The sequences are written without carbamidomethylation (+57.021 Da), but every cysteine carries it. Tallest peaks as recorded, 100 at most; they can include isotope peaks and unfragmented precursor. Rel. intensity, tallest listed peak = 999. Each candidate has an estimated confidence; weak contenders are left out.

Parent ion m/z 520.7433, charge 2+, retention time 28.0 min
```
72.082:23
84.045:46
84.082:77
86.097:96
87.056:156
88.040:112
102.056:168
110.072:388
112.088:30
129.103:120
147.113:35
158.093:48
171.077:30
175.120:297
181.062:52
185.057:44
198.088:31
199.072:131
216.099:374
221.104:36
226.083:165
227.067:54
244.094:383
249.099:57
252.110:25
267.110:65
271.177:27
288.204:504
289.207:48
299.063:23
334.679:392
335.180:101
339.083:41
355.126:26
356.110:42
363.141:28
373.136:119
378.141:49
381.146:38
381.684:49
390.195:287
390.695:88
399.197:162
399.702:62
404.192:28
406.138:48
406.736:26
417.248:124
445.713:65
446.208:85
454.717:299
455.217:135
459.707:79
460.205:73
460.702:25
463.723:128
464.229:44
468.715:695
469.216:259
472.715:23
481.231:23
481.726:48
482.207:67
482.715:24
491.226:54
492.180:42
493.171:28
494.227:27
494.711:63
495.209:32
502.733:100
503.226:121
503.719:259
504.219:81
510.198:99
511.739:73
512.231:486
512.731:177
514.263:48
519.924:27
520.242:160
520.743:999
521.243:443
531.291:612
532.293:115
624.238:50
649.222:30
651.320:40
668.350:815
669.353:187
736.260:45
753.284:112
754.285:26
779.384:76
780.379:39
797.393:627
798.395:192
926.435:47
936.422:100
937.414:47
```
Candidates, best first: {"NEEHNELR": "almost certain, 99%"}
Formula: C41H65N15O17
Mass error: +3.6 ppm
Share of listed intensity explained: 74%
Bonds covered: 7 of 7
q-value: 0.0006
Protein's organism: Homo sapiens
Precursor neutral mass: 1039.472 Da
Peaks accounted for:
m/z 84.045: imm(E-H2O)
m/z 86.097: imm(L/I)
m/z 87.056: a1
m/z 102.056: imm(E)
m/z 110.072: imm(H)
m/z 112.088: imm(R-NH3)
m/z 158.093: y1-NH3
m/z 175.120: y1
m/z 216.099: a2
m/z 226.083: b2-H2O
m/z 227.067: b2-NH3
m/z 244.094: b2
m/z 249.099: internal EH-H2O
m/z 252.110: internal HN
m/z 267.110: internal EH
m/z 271.177: y2-NH3
m/z 288.204: y2
m/z 289.207: y2 isotope
m/z 334.679: y5²⁺
m/z 335.180: y5²⁺ isotope
m/z 355.126: b3-H2O
m/z 356.110: b3-NH3
m/z 373.136: b3
m/z 390.195: y6-H2O²⁺
m/z 390.695: y6-H2O²⁺ isotope
m/z 399.197: y6²⁺
m/z 399.702: y6²⁺ isotope
m/z 417.248: y3
m/z 454.717: y7-H2O²⁺
m/z 455.217: y7-H2O²⁺ isotope
m/z 463.723: y7²⁺
m/z 464.229: y7²⁺ isotope
m/z 493.171: b4-NH3
m/z 510.198: b4
m/z 511.739: prec-H2O²⁺
m/z 512.231: prec-NH3²⁺
m/z 512.731: prec-NH3²⁺ isotope
m/z 514.263: y4-NH3
m/z 520.743: prec²⁺
m/z 521.243: prec²⁺ isotope
m/z 531.291: y4
m/z 532.293: y4 isotope
m/z 624.238: b5
m/z 651.320: y5-NH3
m/z 668.350: y5
m/z 669.353: y5 isotope
m/z 736.260: b6-NH3
m/z 753.284: b6
m/z 754.285: b6 isotope
m/z 779.384: y6-H2O
m/z 797.393: y6
m/z 798.395: y6 isotope
m/z 926.435: y7

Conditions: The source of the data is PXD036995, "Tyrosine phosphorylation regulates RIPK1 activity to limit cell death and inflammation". The analysed material came from Homo sapiens. The sample: strain: HEK293T; material: cells; genotype: overexpression of Flag-tagged human RIPK1; treatment: anti-Flag pull-down of Flag-RIPK1; extract: anti-Flag immunoprecipitate, in-gel tryptic digest. Digestion enzyme: trypsin. Spectra were acquired by HCD fragmentation; the instrument was Orbitrap Fusion.